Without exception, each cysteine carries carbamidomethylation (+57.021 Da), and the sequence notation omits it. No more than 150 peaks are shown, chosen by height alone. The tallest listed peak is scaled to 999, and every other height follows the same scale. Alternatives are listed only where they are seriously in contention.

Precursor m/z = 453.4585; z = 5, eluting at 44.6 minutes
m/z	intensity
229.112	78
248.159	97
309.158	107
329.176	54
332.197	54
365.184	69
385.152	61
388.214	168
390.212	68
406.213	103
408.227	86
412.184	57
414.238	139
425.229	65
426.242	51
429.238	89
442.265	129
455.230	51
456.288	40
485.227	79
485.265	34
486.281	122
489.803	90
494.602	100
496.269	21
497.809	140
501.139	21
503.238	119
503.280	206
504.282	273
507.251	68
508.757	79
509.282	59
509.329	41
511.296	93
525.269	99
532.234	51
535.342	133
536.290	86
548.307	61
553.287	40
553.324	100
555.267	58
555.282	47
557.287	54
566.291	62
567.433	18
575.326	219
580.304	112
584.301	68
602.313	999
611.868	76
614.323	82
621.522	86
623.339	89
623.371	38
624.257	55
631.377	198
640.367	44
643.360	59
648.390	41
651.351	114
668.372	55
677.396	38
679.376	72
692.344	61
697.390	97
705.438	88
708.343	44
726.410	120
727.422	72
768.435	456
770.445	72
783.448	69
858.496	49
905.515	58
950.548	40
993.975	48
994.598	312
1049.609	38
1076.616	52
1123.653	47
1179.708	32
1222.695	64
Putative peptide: STKGEVLPGATVEIIHKPTGTK, probability 90%
PTMs: none
Theoretical neutral mass: 2262.2583 Da
From protein: TonB-dependent transporter Oar-like beta-barrel domain-containing protein (Fjoh_3841, A5FD66)
Organism: Flavobacterium johnsoniae
Order taken from the database: S1-E5, L7-P8, G9-T11, P18-G20, T21-K22
Matched peaks: 248.16: y2; 388.21: y4-H2O; 426.24: b9-H2O++; 485.23: b5-H2O; 485.27: y5-H2O; 497.81: y9++; 503.24: b5; 503.28: y5; 553.32: y10-H2O++; 584.30: b6-H2O; 602.31: b6; 611.87: y11++; 631.38: y6; 697.39: b7-H2O; 726.41: y14++; 768.44: y7; 994.60: y9; 1123.65: y10; 1222.70: y11

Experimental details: Organism: Flavobacterium johnsoniae. Conditions of this sample: medium: CYE medium. Protein cleavage by trypsin. Mass spectrometer used: timsTOF Pro.